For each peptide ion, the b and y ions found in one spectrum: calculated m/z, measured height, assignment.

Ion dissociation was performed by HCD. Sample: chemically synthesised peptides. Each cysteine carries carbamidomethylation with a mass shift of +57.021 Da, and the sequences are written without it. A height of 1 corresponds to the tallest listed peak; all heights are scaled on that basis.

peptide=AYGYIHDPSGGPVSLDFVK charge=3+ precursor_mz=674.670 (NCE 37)
147.113;0.72 "y1+"
197.128;0.30 "y3++"
235.108;0.59 "b2+"
246.181;0.41 "y2+"
292.129;0.27 "b3+"
393.250;0.40 "y3+"
452.761;0.18 "y8++"
455.193;0.08 "b4+"
508.277;0.41 "y4+"
608.275;0.04 "b12++"
621.361;0.25 "y5+"
659.338;0.06 "y13++"
705.336;0.11 "b6+"
708.393;1.00 "y6+"
727.867;0.12 "y14++"
807.461;0.31 "y7+"
820.362;0.30 "b7+"
894.452;0.07 "y17++"
904.514;0.23 "y8+"
961.535;0.06 "y9+"
1018.557;0.17 "y10+"
1105.589;0.14 "y11+"
1118.490;0.24 "b11+"
1202.642;0.72 "y12+"
1317.668;0.12 "y13+"
1454.727;0.06 "y14+"

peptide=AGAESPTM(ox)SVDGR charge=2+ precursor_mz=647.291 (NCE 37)
129.066;0.52 "b2+"
175.119;0.07 "y1+"
200.103;0.50 "b3+"
232.140;1.00 "y2+"
329.146;0.10 "b4+"
340.655;0.01 "y6++"
347.167;0.19 "y3+"
391.179;0.04 "y7++"
416.178;0.06 "b5+"
439.705;0.39 "y8++"
446.236;0.10 "y4+"
483.221;0.10 "y9++"
513.230;0.01 "b6+"
533.268;0.40 "y5+"
583.261;0.03 "y11++"
614.278;0.01 "b7+"
680.303;0.18 "y6+"
781.351;0.20 "y7+"
878.404;0.58 "y8+"
947.414;0.03 "b10+"
965.436;0.28 "y9+"
1094.478;0.04 "y10+"
1165.515;0.01 "y11+"

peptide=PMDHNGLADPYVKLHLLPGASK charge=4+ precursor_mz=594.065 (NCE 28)
147.113;0.06 "y1+"
229.101;0.03 "b2+"
230.132;0.05 "y5++"
234.145;0.05 "y2+"
241.097;0.01 "b4++"
286.674;0.01 "y6++"
298.118;0.08 "b5++"
305.182;0.01 "y3+"
326.629;0.26 "b6++"
344.127;0.02 "b3+"
362.203;0.02 "y4+"
383.171;0.22 "b7++"
411.745;0.04 "y8++"
418.690;0.16 "b8++"
459.256;0.39 "y5+"
468.287;0.04 "y9++"
474.954;1.00 "y13+++"
476.203;0.87 "b9++"
481.186;0.07 "b4+"
513.296;0.13 "y14+++"
517.926;0.01 "b14+++"
524.729;0.02 "b10++"
532.335;0.05 "y10++"
536.975;0.04 "y15+++"
563.612;0.03 "b15+++"
572.340;0.11 "y6+"
574.670;0.02 "y16+++"
581.869;0.15 "y11++"
595.229;0.03 "b5+"
601.307;0.05 "b16+++"
606.261;0.02 "b11++"
631.691;0.03 "y18+++"
639.001;0.04 "b17+++"
652.251;0.10 "b6+"
655.795;0.01 "b12++"
663.401;0.12 "y12++"
677.378;0.03 "y19+++"
685.424;0.06 "y7+"
711.927;0.98 "y13++"
715.720;0.09 "y20+++"
759.400;0.10 "y21+++"
765.335;0.09 "b7+"
769.440;0.25 "y14++"
804.959;0.31 "y15++"
822.483;0.07 "y8+"
836.372;0.07 "b8+"
844.914;0.02 "b15++"
861.501;0.04 "y16++"
890.012;0.04 "y17++"
901.456;0.03 "b16++"
935.567;0.03 "y9+"
947.033;0.01 "y18++"
951.399;0.25 "b9+"
957.998;0.03 "b17++"
1063.662;0.03 "y10+"

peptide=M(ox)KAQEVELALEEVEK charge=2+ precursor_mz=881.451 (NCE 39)
147.113;0.79 "y1+"
276.138;1.00 "b2+"
276.155;0.36 "y2+"
347.175;0.99 "b3+"
375.224;0.60 "y3+"
473.239;0.20 "b8++"
475.233;0.06 "b4+"
504.266;0.75 "y4+"
508.758;0.09 "b9++"
604.276;0.10 "b5+"
633.309;0.61 "y5+"
703.344;0.09 "b6+"
746.393;0.62 "y6+"
817.430;0.65 "y7+"
832.387;0.29 "b7+"
930.514;0.38 "y8+"
945.471;0.27 "b8+"
1016.508;0.41 "b9+"
1059.557;0.34 "y9+"
1158.625;0.29 "y10+"
1287.668;0.10 "y11+"
1415.726;0.07 "y12+"

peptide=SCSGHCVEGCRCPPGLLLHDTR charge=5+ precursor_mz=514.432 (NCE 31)
175.119;0.18 "y1+"
248.070;0.26 "b2+"
264.630;0.60 "y4++"
265.095;0.04 "b5++"
276.167;1.00 "y2+"
321.172;0.28 "y5++"
377.714;0.17 "y6++"
391.194;0.35 "y3+"
434.256;0.06 "y7++"
528.253;0.90 "y4+"
551.277;0.22 "y14+++"
559.819;0.08 "y10++"
594.291;0.43 "y15+++"
627.314;0.13 "y16+++"
641.337;0.56 "y5+"
680.657;0.16 "y17+++"
754.421;0.18 "y6+"
826.411;0.08 "y14++"
851.321;0.10 "b15++"
890.933;0.11 "y15++"
924.526;0.06 "y8+"

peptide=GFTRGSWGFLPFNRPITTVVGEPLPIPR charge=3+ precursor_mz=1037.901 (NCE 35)
175.119;0.25 "y1+"
205.097;0.11 "b2+"
272.172;0.43 "y2+"
306.145;0.07 "b3+"
385.256;0.04 "y3+"
462.246;0.20 "b4+"
482.309;0.25 "y4+"
519.267;0.04 "b5+"
606.299;0.05 "b6+"
692.445;1.00 "y6+"
792.379;0.05 "b7+"
812.413;0.22 "b14++"
849.400;0.10 "b8+"
878.509;0.23 "y8+"
880.015;0.04 "y16++"
968.005;0.03 "b17++"
977.578;0.21 "y9+"
996.469;0.27 "b9+"
1002.075;0.25 "y18++"
1018.529;0.08 "b18++"
1058.618;0.06 "y19++"
1068.063;0.08 "b19++"
1076.646;0.11 "y10+"
1109.553;0.41 "b10+"
1117.597;0.04 "b20++"
1132.152;0.04 "y20++"
1146.108;0.09 "b21++"
1160.662;0.18 "y21++"
1177.694;0.14 "y11+"
1210.629;0.40 "b22++"
1253.702;0.12 "y22++"
1259.156;0.03 "b23++"
1278.742;0.15 "y12+"
1297.218;0.06 "y23++"
1315.698;0.09 "b24++"
1325.729;0.24 "y24++"
1353.674;0.04 "b12+"
1364.224;0.03 "b25++"
1467.717;0.04 "b13+"
1488.878;0.45 "y14+"